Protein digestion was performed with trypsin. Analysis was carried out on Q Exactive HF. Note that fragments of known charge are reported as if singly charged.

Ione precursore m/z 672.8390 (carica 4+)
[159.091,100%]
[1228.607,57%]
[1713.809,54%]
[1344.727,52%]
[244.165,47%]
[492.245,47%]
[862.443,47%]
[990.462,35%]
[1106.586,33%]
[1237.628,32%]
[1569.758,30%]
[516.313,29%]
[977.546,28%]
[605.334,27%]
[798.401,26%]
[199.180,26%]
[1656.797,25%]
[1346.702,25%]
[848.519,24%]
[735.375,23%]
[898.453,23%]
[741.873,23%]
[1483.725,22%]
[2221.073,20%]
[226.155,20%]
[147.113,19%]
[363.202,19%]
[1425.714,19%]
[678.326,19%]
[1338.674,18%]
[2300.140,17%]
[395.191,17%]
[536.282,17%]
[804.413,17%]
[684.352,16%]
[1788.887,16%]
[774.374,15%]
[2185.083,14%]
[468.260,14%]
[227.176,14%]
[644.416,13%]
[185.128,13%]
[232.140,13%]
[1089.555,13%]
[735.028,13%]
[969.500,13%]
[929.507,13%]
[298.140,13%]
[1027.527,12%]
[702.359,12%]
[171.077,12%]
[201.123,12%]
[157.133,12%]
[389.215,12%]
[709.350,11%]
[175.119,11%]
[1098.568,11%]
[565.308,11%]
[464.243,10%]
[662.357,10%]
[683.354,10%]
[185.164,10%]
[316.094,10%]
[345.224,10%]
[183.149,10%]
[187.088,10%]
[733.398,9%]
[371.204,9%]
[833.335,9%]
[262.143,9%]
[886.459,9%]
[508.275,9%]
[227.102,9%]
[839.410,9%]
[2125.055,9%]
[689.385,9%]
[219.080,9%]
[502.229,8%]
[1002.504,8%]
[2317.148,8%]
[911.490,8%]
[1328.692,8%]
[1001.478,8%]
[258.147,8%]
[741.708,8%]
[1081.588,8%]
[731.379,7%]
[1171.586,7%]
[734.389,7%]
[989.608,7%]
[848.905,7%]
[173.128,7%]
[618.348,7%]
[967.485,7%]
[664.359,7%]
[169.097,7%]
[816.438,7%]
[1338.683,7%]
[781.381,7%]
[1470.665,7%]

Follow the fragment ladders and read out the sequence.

The precursor m/z of 672.8390 at charge 4+ translates to a neutral mass of 2687.327 Da.

Stepping through the y ions from the C-terminus, beginning from water plus a proton (19.018):
y1 147.113: +128.095 = K
y2 244.165: +97.052 = P
y? 516.313: +272.148 = unidentified residues
y? 644.416: +128.103 = K
y? 977.546: +333.130 = possibly F + W, or M(+15.99) + W (order not shown)
y? 1106.586: +129.040 = E
y? 1237.628: +131.042 = M
y? 1338.674: +101.046 = T
y? 1425.714: +87.040 = S
y? 1569.758: +144.044 = possibly G + S (order not shown)
y? 1656.797: +87.039 = S
y? 1713.809: +57.012 = G
y? 2221.073: +507.264 = unidentified residues
Subtract the last y ion from the whole peptide (MH+): 467.26 = unidentified residues

From the N-terminus, the b series, with one proton (1.007) as its origin:
b2 185.128: +184.121 = possibly A + L/I (order not shown)
b3 371.204: +186.076 = W
b4 468.260: +97.056 = P
b5 565.308: +97.048 = P
b6 662.357: +97.049 = P
b7 733.398: +71.041 = A
b8 862.443: +129.045 = E

From b 862.443, y 1713.809 and the neutral mass: 113.09 = L/I

These steps get as far as (184.121 Da)WPPPAELGS(144.044 Da)STME(333.130 Da)K(272.148 Da)PK, leaving the gaps open. Leu and Ile weigh the same, so both are written L.

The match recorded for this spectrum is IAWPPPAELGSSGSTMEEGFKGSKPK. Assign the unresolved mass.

IA weighs 184.121, for the gap of 184.121.
SG weighs 144.053, for the gap of 144.044.
EGF weighs 333.132, for the gap of 333.130.
GSK weighs 272.148, for the gap of 272.148.
Whole peptide: calculated 2687.327 Da, measured 2687.327.

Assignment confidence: 99%
Fragment assignments: y1 (147.113); y2 (244.165); y5 (516.313); y6 (644.416); y9 (977.546); y10 (1106.586); y11 (1237.628); y12 (1338.674); y13 (1425.714); y14++ (741.873); y15 (1569.758); y16 (1656.797); y17 (1713.809); y22 (2221.073); b2 (185.128); b3 (371.204); b4 (468.260); b5 (565.308); b6 (662.357); b7 (733.398); b8 (862.443); y2-H2O (226.155); y10-NH3 (1089.555); y17-NH3++ (848.905); y23-H2O (2300.140); a2 (157.133); internal PAE (298.140); internal PPPA (363.202); internal PPAE (395.191); internal PPPAE (492.245); internal PPAEL (508.275); immonium W (159.091)